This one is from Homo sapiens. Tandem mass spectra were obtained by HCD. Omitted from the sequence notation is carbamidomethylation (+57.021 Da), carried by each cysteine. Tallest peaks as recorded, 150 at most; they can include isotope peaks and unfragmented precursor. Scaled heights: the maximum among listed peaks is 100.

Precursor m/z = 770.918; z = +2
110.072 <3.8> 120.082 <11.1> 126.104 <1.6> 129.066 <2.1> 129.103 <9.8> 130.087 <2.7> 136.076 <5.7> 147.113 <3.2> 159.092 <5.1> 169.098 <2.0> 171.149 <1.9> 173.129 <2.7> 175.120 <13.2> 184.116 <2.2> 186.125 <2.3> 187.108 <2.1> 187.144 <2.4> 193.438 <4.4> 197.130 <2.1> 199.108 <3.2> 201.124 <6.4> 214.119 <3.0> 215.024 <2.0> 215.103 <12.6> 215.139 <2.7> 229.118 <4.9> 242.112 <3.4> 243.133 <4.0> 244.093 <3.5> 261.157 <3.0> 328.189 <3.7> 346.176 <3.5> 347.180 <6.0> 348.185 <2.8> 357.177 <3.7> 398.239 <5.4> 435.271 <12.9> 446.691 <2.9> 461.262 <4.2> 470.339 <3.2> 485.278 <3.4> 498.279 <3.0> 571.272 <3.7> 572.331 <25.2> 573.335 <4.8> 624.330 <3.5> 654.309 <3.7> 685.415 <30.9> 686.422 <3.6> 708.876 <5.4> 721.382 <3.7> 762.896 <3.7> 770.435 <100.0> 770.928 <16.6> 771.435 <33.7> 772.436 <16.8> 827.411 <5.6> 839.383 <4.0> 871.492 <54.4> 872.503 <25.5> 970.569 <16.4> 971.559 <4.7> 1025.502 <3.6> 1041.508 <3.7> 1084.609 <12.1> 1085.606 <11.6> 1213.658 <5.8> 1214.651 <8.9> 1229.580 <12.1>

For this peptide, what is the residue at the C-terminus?
The residue is arginine (R).

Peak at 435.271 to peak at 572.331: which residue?
Gap 137.060: histidine (H), residue mass 137.059.

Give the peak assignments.
871.492 [y6], 685.415 [y5], 872.503 [y6 isotope], 572.331 [y4], 970.569 [y7], 175.120 [y1], 435.271 [y3], 215.103 [b2], 1084.609 [y8], 1085.606 [y8 isotope], 120.082 [Imm-F], 201.124 [int DL-CO], 1213.658 [y9], 159.092 [Imm-W], 229.118 [int DL], 573.335 [y4 isotope], 243.133 [int LE], 839.383 [b7-NH3], 110.072 [Imm-H], 357.177 [int LEN], 721.382 [y11++], 571.272 [b5], 328.189 [b3], 686.422 [y5 isotope], 244.093 [int EN], 214.119 [int NV], 215.139 [int LE-CO], 186.125 [int NV-CO], 187.108 [a2]

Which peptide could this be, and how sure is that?
VDLENVWLHFIR
Match probability: 99%
Could also be: none in contention

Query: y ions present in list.
y1, y3, y4, y5, y6, y7, y8, y9 and y11.

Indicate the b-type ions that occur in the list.
b2, b3 and b5.

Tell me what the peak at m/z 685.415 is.
Peak at m/z 685.415, assigned y5: the last 5 residues (LHFIR), charge 1+.